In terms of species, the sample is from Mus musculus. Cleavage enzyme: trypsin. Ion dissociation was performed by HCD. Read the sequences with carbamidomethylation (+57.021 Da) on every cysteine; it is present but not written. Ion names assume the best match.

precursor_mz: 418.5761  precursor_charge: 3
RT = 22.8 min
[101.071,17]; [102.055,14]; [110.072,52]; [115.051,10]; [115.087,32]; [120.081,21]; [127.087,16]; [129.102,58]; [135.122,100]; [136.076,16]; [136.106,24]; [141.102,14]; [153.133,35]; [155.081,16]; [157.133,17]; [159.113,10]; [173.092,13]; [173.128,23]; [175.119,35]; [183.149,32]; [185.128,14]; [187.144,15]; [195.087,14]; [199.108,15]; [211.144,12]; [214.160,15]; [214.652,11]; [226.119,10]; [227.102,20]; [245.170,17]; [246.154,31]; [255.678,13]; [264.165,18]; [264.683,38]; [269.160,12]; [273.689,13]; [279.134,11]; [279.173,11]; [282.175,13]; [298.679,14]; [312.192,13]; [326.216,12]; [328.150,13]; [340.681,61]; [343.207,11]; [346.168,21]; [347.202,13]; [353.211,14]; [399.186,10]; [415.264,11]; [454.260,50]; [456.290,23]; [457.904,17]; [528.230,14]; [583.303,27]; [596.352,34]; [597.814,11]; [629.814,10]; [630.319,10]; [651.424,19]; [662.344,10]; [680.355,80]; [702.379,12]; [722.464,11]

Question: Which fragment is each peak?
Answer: 101.071 a(1) | 102.055 E immonium | 135.122 y(1)-H2O | 136.106 y(1)-NH3 | 153.133 y(1) | 245.170 b(2)-H2O | 246.154 b(2)-NH3 | 264.165 y(2)-H2O | 279.173 b(5)-NH3²⁺ | 282.175 y(2) | 312.192 internal PIT | 328.150 internal TPE | 340.681 y(6)²⁺ | 343.207 b(3)-NH3 | 353.211 y(3) | 399.186 internal PETA | 454.260 y(4) | 456.290 b(4)-NH3 | 528.230 internal PETAE | 583.303 y(5) | 662.344 y(6)-H2O | 680.355 y(6)

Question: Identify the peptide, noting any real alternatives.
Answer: {"QK(+6)PITPETAEK(+6)": "99%"}